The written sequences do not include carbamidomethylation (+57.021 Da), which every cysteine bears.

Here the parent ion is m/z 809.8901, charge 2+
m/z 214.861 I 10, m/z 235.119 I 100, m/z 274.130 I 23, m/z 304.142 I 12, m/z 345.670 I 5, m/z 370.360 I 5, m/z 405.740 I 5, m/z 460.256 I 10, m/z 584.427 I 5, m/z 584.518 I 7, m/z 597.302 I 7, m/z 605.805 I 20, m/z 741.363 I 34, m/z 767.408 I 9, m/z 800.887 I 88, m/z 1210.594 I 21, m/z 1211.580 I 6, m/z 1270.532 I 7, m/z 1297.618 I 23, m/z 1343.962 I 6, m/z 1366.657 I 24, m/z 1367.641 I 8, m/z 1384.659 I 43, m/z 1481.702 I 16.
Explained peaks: 460.256 = y4, 597.302 = y5 +H, 767.408 = y6 +K(+42.01), 1210.594 = y10, 605.805 = y10^2+, 1297.618 = y11 +S, 1384.659 = y12 +S, 1481.702 = y13 +P, 741.363 = y13^2+, 235.119 = b2 +HP, 1366.657 = y12-H2O, 1367.641 = y12-NH3, 304.142 = b3-H2O, 800.887 = precursor-H2O^2+
Likeliest peptide: HPSSPCSVK(+42.01)HSPTR
Posterior probability: 99%
Molecular formula: C67H107N23O22S
Calculated mass: 1617.7682 Da
Share of listed intensity explained: 84%
Backbone bonds with an ion: 7 of 13
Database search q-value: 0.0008
Precursor neutral mass: 1617.766 Da
Residues whose order the peaks leave open: P5-V8, S11-R14

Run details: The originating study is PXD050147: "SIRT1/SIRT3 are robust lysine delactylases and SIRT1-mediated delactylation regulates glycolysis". Taxonomy: Homo sapiens. Peptides were generated by digestion with trypsin. The mass spectrometer used was Q Exactive HF, with HCD as the fragmentation method.